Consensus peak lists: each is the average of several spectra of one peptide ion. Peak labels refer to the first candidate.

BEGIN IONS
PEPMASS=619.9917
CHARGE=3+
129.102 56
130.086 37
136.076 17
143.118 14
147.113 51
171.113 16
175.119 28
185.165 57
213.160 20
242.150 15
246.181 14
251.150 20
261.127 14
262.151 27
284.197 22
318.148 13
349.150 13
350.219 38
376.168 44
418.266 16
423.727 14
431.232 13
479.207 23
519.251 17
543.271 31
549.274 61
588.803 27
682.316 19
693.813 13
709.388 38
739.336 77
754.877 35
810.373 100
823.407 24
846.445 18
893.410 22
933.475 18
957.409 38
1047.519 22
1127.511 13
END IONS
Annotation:
147.11,y1
418.27,y4
709.39,y6
846.45,y7
423.73,y7++
933.48,y8
1047.52,y9
754.88,y13++
823.41,y14++
549.27,y14+++
213.16,b2
350.22,b3
129.10,y1-H2O
130.09,y1-NH3
185.17,a2
349.15,SAW[+3.9949] internal
136.08,Y immonium
Best hit: VLHSAW[+3.9949]LNSHYQTGLK
Estimated probability: 99%
Lower-ranked matches: none in contention
Cleavages seen: 8 of 15 | Organism: Escherichia coli

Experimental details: This sample is of Escherichia coli origin. Precursors were fragmented using HCD.